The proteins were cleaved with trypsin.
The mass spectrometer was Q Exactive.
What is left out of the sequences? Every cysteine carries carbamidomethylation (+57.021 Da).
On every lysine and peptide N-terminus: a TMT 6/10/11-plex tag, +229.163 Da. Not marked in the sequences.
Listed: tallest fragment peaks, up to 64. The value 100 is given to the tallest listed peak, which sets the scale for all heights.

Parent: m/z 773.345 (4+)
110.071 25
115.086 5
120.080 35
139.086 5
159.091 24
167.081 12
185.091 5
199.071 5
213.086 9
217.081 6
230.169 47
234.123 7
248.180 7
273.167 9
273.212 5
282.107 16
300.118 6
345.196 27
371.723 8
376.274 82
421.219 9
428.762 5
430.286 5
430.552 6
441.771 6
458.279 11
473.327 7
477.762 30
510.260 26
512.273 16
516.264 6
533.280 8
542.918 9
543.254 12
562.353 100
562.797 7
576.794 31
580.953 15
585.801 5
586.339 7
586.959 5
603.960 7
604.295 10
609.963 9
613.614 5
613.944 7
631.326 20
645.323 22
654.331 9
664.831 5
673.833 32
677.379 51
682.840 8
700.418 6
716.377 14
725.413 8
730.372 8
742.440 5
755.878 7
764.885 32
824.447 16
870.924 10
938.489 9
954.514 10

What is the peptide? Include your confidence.
DIQRPDS[Phospho]EHGLS[Phospho]PDSENFDWK
Probability correct: 0.85
Next best: DIQRPDS[Phospho]EHGLSPDS[Phospho]ENFDWK (0.15)

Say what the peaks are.
562.353: y_2 | 376.274: y_1 | 677.379: y_3 | 230.169: intact tag | 120.080: imm F | 673.833: b_10-H3PO4(2+) | 576.794: b_8-H3PO4(2+) | 477.762: b_6(2+) | 345.196: b_1 | 110.071: imm H | 159.091: imm W | 645.323: b_9-H3PO4(2+) | 512.273: b_7-H3PO4(2+) | 282.107: PDS-H2O internal | 824.447: y_4 | 458.279: b_2 | 954.514: b_6 | 938.489: y_5 | 273.167: y_2-NH3(2+) | 213.086: PD internal | 371.723: b_4(2+) | 730.372: b_11-H3PO4(2+) | 725.413: b_4-NH3 | 586.339: b_3 | 217.081: SE internal | 300.118: PDS internal | 742.440: b_4 | 185.091: PD-CO internal | 430.286: a_2 | 199.071: SE-H2O internal

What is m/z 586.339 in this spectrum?
mz=586.339; ion=b_3; description=the first 3 residues (DIQ), charge 1+

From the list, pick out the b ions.
b1, b2, b3, b4 and b6.